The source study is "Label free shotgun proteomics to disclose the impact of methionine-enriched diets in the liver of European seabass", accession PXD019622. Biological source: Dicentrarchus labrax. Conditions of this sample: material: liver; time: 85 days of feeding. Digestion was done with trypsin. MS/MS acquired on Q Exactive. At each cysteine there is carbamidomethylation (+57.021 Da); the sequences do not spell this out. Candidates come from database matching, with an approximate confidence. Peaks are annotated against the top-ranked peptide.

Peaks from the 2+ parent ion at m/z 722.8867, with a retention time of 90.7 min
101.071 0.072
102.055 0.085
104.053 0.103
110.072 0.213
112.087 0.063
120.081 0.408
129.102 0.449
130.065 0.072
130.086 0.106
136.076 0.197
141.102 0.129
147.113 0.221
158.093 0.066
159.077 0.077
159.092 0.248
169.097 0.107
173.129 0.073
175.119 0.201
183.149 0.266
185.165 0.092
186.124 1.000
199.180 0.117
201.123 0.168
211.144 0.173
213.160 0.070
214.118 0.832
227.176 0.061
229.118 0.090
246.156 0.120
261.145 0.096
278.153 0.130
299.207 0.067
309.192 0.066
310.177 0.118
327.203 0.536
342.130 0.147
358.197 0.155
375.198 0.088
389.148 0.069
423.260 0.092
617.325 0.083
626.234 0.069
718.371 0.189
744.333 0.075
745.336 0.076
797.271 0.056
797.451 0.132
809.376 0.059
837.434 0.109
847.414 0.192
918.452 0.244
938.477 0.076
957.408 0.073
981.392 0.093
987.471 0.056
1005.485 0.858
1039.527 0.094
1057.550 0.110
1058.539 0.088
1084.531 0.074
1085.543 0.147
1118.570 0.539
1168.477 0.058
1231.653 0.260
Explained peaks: y1+ 175.119, y2+ 246.156, y3+ 375.198, y5+ 617.325, y6+ 718.371, y7+ 847.414, y8+ 918.452, y9+ 1005.485, y10+ 1118.570, y11+ 1231.653, b2+ 214.118, b3+ 327.203, y1-NH3+ 158.093, y9-H2O+ 987.471, b3-H2O+ 309.192, b3-NH3+ 310.177, b4-NH3+ 423.260, a2+ 186.124, a3+ 299.207, int(SA) 159.077, int(LS-CO) 173.129, int(VL-CO) 185.165, int(LL-CO) 199.180, int(LS) 201.123, int(VL) 213.160, int(LL) 227.176, immonium E 102.055, immonium R-NH3 112.087
Candidate: NVLLSAETLEEAR
Match confidence: secure
Runners-up: none close
Modified residues: none; Calculated monoisotopic mass: 1443.7569 Da; Explained intensity: 57%; Bond coverage: 10 of 12; Species: Dicentrarchus labrax; Precursor neutral mass: 1443.759 Da; Order taken from the database: N1-V2, L9-E10